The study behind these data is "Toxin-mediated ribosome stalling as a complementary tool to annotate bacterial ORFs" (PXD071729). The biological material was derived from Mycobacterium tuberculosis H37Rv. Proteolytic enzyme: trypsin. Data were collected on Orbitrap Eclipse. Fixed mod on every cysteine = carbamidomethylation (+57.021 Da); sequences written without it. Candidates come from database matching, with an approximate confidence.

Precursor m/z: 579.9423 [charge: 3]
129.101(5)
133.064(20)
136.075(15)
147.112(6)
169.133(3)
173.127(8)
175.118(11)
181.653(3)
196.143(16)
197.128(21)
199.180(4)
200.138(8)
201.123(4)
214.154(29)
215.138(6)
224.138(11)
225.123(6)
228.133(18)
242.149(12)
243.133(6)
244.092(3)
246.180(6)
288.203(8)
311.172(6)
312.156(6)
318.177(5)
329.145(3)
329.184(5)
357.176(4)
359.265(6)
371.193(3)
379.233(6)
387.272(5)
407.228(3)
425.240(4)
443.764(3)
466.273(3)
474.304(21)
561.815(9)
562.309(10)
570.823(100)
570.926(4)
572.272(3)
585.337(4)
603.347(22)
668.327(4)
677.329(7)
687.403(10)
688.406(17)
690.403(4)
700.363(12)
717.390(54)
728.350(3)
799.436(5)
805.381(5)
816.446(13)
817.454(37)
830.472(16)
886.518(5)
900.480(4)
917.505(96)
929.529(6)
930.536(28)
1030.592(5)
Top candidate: LEQINDGYQDMLNGK 90%
PTMs: none | Explained intensity: 8% | Protein's organism: Mycobacterium tuberculosis | Order taken from the database: L1-E2, I4-Y8, D10-L12, N13-G14
Peak labels:
ion	m/z
y1-H2O	129.101
Y immonium	136.075
y1	147.112
a2	215.138
b2-H2O	225.123
b2	243.133
y3	318.177
b3	371.193
y6	677.329
y7	805.381
Probably mixed in: QLSLNESVLR, charge 2, m/z 579.83; its peaks: y1 175.118, b2 242.149, y2 288.203, b3 329.184, y3 387.272, y4 474.304, y5 603.347, y6 717.390, y7 830.472, y8 917.505, y9 1030.592